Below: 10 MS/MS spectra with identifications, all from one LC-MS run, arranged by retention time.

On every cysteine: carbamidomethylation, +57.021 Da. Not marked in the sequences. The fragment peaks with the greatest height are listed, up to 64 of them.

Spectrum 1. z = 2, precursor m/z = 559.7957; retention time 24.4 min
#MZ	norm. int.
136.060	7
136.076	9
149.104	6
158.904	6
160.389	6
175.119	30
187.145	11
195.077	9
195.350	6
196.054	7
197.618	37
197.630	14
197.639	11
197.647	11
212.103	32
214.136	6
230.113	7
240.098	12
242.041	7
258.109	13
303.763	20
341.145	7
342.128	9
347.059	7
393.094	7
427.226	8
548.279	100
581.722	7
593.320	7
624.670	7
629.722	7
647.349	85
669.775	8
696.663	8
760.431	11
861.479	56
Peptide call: QETIVGGGTTR (0.99)
Formula: C45H79N15O18 | Theoretical neutral mass: 1117.5728 Da | Error: +3.7 ppm | Backbone bonds with an ion: 5 of 10 | Protein's organism: Equus caballus | Residues the ladder does not order: Q1-E2, G6-T10
Peak assignments: {"548.279": "y6", "647.349": "y7", "861.479": "y9", "175.119": "y1", "258.109": "b2", "240.098": "b2-H2O", "760.431": "y8", "342.128": "b3-NH3", "341.145": "b3-H2O", "230.113": "a2"}

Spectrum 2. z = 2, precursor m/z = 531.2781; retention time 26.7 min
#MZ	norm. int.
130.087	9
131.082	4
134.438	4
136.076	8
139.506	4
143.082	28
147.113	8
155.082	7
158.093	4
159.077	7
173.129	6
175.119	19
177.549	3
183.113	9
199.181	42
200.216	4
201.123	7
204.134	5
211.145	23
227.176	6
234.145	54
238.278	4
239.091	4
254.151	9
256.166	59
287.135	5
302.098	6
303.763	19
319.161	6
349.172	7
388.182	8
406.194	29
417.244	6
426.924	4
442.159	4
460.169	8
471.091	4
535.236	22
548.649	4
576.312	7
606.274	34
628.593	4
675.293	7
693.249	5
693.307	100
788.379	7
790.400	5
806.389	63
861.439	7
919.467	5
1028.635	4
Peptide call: AAIISAEGDSK (0.99)
Formula: C44H76N12O18 | Theoretical neutral mass: 1060.5401 Da | Error: +1.5 ppm | Backbone bonds with an ion: 9 of 10 | Protein's organism: Equus caballus | Residues the ladder does not order: none
Peak assignments: {"693.307": "y7", "806.389": "y8", "256.166": "b3", "234.145": "y2", "199.181": "internal II-CO", "606.274": "y6", "406.194": "y4", "143.082": "b2", "535.236": "y5", "183.113": "internal IS-H2O", "130.087": "y1-NH3", "147.113": "y1", "388.182": "y4-H2O", "349.172": "y3", "675.293": "y7-H2O", "788.379": "y8-H2O", "201.123": "internal IS", "159.077": "internal SA", "173.129": "internal IS-CO", "302.098": "internal EGD", "227.176": "internal II", "919.467": "y9", "131.082": "internal SA-CO"}

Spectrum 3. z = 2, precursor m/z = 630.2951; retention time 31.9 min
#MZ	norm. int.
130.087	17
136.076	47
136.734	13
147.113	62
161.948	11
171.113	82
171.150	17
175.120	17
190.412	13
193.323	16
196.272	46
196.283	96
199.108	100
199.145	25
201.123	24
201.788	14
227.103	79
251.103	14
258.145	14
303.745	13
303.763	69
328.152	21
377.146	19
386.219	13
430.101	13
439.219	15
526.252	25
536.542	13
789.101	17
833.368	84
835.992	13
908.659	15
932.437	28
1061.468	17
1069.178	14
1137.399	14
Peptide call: TPEVSGYSYEK (0.99)
Formula: C56H82N12O21 | Theoretical neutral mass: 1258.5717 Da | Error: +3.1 ppm | Backbone bonds with an ion: 6 of 10 | Protein's organism: Equus caballus | Residues the ladder does not order: T1-P2, S5-Y7, Y9-E10
Peak assignments: {"199.108": "b2", "833.368": "y7", "171.113": "a2", "227.103": "internal PE", "147.113": "y1", "136.076": "imm(Y)", "932.437": "y8", "526.252": "y4", "328.152": "b3", "130.087": "y1-NH3", "439.219": "y3", "251.103": "internal YS", "258.145": "y2-H2O"}

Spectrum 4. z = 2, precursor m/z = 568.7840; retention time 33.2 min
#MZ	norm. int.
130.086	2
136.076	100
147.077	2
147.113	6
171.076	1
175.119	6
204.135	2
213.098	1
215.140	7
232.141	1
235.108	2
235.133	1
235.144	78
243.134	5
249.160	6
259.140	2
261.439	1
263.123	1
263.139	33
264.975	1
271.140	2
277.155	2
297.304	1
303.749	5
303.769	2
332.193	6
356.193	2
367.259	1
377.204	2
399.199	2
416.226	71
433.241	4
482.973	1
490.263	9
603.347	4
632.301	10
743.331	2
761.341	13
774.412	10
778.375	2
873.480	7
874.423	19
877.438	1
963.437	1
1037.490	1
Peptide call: VYLETDPSGR (0.99)
Formula: C49H77N13O18 | Theoretical neutral mass: 1135.5510 Da | Error: +2.2 ppm | Backbone bonds with an ion: 7 of 9 | Protein's organism: Equus caballus | Residues the ladder does not order: T5-D6, P7-S8
Peak assignments: {"136.076": "imm(Y)", "235.144": "a2", "416.226": "y4", "263.139": "b2", "874.423": "y8", "761.341": "y7", "632.301": "y6", "215.140": "internal LE-CO", "249.160": "internal YL-CO", "175.119": "y1", "243.134": "internal LE", "277.155": "internal YL", "399.199": "y4-NH3", "743.331": "y7-H2O", "1037.490": "y9", "232.141": "y2"}

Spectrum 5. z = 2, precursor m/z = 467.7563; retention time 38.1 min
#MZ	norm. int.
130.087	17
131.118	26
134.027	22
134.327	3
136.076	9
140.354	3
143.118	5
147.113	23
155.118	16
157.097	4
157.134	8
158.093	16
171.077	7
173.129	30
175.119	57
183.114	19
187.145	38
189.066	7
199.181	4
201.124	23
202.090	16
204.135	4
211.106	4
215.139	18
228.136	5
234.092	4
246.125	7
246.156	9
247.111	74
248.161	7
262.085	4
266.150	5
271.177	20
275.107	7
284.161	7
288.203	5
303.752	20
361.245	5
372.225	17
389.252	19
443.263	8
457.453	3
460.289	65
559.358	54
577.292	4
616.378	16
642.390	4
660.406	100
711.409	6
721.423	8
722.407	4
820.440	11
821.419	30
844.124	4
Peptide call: (+42.01)-MTLSTLAR (0.90)
Formula: C39H71N11O13S | Theoretical neutral mass: 933.4954 Da | Error: +2.9 ppm | Backbone bonds with an ion: 4 of 7 | Protein's organism: Equus caballus | Residues the ladder does not order: M1-T2, L3-S4, T5-L6
Peak assignments: {"660.406": "y6", "247.111": "a2", "460.289": "y4", "175.119": "y1", "372.225": "y7-H2O^2", "158.093": "y1-NH3", "246.156": "y2", "443.263": "y4-NH3", "275.107": "b2", "642.390": "y6-H2O"}

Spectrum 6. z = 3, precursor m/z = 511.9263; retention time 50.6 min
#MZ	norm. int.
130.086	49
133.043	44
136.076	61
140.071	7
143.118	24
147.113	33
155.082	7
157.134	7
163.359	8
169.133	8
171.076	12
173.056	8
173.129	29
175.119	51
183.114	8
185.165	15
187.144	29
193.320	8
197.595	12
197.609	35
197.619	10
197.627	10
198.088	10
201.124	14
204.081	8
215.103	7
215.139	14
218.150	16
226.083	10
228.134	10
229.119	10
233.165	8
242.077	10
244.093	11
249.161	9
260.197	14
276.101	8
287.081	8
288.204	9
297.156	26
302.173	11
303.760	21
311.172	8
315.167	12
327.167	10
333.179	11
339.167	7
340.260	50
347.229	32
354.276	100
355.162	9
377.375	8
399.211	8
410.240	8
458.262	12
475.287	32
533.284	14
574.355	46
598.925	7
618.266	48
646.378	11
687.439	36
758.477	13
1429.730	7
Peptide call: GDSIDQCALVQSIK (0.99)
Formula: C63H108N18O24S | Theoretical neutral mass: 1532.7505 Da | Error: +4.3 ppm | Backbone bonds with an ion: 8 of 13 | Protein's organism: Equus caballus | Residues the ladder does not order: G1-D2, S3-C7
Peak assignments: {"130.086": "y1-NH3", "574.355": "y5", "133.043": "imm(C(cam))", "687.439": "y6", "147.113": "y1", "347.229": "y3", "475.287": "y4", "297.156": "internal VQS-H2O", "260.197": "y2", "758.477": "y7", "315.167": "internal VQS", "458.262": "y4-NH3", "242.077": "b3-H2O", "355.162": "b4-H2O", "173.056": "b2"}

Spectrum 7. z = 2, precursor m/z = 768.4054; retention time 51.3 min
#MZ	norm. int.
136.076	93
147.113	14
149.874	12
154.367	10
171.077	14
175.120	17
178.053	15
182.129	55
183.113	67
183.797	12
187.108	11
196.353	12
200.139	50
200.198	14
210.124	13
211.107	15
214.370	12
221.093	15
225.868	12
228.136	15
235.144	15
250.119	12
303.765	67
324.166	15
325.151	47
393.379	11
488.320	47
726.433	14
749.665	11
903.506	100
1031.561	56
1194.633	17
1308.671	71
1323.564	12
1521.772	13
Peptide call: QVNYQGQMVSLIR (0.99)
Formula: C66H110N20O20S | Theoretical neutral mass: 1534.7926 Da | Error: +2.4 ppm | Backbone bonds with an ion: 6 of 12 | Protein's organism: Equus caballus | Residues the ladder does not order: Q1-V2, G6-V9, S10-I12
Peak assignments: {"903.506": "y8", "136.076": "imm(Y)", "1308.671": "y11", "1031.561": "y9", "200.139": "a2", "488.320": "y4", "325.151": "b3-NH3", "1194.633": "y10", "175.120": "y1", "211.107": "b2-NH3", "228.136": "b2", "324.166": "b3-H2O", "210.124": "b2-H2O", "187.108": "internal VS"}

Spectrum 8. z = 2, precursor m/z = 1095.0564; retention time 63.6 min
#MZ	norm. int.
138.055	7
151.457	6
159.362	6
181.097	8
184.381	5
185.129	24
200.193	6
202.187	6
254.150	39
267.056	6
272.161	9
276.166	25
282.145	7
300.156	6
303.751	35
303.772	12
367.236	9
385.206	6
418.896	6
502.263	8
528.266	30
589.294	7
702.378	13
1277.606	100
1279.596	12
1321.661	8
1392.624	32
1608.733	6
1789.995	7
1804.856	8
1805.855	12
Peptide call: LASLPTTLDPAEYDISPETR (0.90)
Formula: C96H153N23O35 | Theoretical neutral mass: 2188.0899 Da | Error: +3.8 ppm | Backbone bonds with an ion: 9 of 19 | Protein's organism: Equus caballus | Residues the ladder does not order: L1-A2, P5-L8, P10-D14, P17-E18, T19-R20
Peak assignments: {"1277.606": "y11", "254.150": "b3-H2O", "1392.624": "y12", "528.266": "internal PTTLD", "276.166": "y2", "185.129": "b2", "702.378": "y6", "1805.855": "y16+i", "272.161": "b3", "367.236": "b4-H2O", "1804.856": "y16", "502.263": "y4", "589.294": "y5", "282.145": "internal PTT-H2O", "300.156": "internal PTT"}

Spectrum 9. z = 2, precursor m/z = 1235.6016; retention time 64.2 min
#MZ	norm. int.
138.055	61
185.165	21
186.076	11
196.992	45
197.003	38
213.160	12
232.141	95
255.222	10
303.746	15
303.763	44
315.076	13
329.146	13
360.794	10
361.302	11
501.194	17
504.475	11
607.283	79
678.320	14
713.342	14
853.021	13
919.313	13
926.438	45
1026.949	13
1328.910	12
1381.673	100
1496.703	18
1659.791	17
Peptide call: VLVNDGDVYNPSTGIFTAPYDGR (0.90)
Formula: C110H164N28O37 | Theoretical neutral mass: 2469.1812 Da | Error: +3.0 ppm | Backbone bonds with an ion: 7 of 22 | Residues the ladder does not order: V1-L2, V3-D7, V8-N10, P11-I15, F16-T17, P19-D21, G22-R23
Peak assignments: {"1381.673": "y13", "232.141": "y2", "607.283": "y5", "926.438": "y8", "185.165": "a2", "713.342": "b7", "678.320": "y6", "329.146": "internal VND", "213.160": "b2"}

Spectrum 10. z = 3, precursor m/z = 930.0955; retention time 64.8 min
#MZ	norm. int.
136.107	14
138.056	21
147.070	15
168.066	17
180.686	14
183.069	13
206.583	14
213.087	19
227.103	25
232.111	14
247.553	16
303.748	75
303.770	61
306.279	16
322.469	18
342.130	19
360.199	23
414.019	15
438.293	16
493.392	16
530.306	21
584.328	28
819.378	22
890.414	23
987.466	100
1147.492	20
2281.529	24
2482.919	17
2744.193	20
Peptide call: ILDELLQTCVDPEDCPACEVAGQR (0.90)
Formula: C114H186N32O43S3 | Theoretical neutral mass: 2787.2514 Da | Error: +4.8 ppm | Backbone bonds with an ion: 7 of 23 | Protein's organism: Equus caballus | Residues the ladder does not order: I1-L5, L6-D14, C18-E19, V20-A21, G22-R24
Peak assignments: {"987.466": "y9", "584.328": "b5", "890.414": "y8", "360.199": "y3", "819.378": "y7", "530.306": "y5", "1147.492": "y10", "342.130": "internal DPE"}

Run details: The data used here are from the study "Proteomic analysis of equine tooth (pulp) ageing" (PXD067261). Organism(s): Equus caballus. Digestion: trypsin. The experiment used Q Exactive HF as its mass spectrometer.